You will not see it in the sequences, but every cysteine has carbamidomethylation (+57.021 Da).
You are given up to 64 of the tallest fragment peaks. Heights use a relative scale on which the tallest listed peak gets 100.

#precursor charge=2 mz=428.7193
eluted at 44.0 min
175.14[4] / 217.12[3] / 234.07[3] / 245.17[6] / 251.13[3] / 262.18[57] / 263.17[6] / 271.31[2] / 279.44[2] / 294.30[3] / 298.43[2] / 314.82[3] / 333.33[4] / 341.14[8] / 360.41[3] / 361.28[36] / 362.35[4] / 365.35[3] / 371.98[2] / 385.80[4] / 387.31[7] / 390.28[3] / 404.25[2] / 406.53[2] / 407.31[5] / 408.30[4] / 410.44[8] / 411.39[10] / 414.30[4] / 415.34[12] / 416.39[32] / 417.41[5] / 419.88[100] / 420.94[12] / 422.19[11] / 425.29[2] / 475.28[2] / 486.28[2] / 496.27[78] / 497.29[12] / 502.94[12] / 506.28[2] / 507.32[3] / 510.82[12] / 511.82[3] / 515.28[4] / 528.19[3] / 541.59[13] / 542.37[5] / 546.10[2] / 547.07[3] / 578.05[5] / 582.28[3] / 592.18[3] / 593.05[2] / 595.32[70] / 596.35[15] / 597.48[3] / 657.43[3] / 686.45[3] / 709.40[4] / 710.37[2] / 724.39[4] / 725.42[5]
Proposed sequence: FNVAYSR
Probability correct: 99%
Molecular formula: C39H57N11O11
Calculated mass: 855.4239 Da
Error: +0.2 ppm
Bonds covered: 5 of 6
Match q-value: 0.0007
From protein: Anoctamin (A0A8W8JE65)
Observed mass: 855.424 Da
Fragment ions: 175.14 = y1, 234.07 = a2, 262.18 = y2 or b2, 361.28 = b3, 362.35 = b3 isotope, 414.30 = b4-H2O, 415.34 = b4-NH3, 419.88 = precursor-H2O++, 425.29 = y3, 496.27 = y4, 497.29 = y4 isotope, 595.32 = y5, 596.35 = y5 isotope, 709.40 = y6, 710.37 = y6 isotope

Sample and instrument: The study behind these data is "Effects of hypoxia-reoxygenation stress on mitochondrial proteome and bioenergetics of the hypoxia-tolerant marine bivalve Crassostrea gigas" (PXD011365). The specimen is from Magallana gigas. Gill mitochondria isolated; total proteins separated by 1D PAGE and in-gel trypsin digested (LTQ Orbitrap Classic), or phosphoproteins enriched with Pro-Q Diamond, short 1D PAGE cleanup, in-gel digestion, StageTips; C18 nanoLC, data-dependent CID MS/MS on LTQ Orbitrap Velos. Recorded for this sample: material: gill mitochondria; extract: phosphoprotein-enriched mitochondrial proteins. The protease used was trypsin. The spectra were recorded with CID fragmentation. The fragment scans are low resolution (about ±0.5 m/z).